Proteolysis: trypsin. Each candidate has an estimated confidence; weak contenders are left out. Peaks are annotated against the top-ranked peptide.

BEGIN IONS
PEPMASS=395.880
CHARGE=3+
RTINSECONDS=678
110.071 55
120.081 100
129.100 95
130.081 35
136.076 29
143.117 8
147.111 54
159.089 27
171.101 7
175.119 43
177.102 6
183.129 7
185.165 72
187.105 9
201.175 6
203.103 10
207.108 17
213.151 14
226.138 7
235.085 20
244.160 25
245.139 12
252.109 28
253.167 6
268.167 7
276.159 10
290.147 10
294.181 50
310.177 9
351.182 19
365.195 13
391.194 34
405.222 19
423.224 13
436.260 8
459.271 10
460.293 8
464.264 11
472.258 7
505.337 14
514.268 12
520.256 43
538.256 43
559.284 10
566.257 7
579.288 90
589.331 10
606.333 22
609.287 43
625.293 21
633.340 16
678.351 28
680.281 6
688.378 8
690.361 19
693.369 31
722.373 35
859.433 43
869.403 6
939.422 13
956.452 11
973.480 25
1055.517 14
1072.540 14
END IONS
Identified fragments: 147.11 is y1+ +K | 294.18 is y2+ +F | 423.22 is y3+ +E | 538.26 is y4+ +N(+0.98) | 609.29 is y5+ +A | 722.37 is y6+ +L | 859.43 is y7+ +H | 973.48 is y8+ +N | 1072.54 is y9+ +V | 464.26 is b4+ | 520.26 is b9++ | 956.45 is y8-NH3+ | 1055.52 is y9-NH3+ | 310.18 is b3-NH3+ | 185.17 is a2+ | 252.11 is int. NH | 365.20 is int. NHL | 110.07 is imm. H | 120.08 is imm. F
Proposed peptide: LVNHLAN(+0.98)EFK (prob. 0.99)
Modified residues: deamidation on N7
Molecular formula: C54H84N14O16
Explained intensity: 45%
Bonds covered: 9 of 9
Stretches of unproven order: none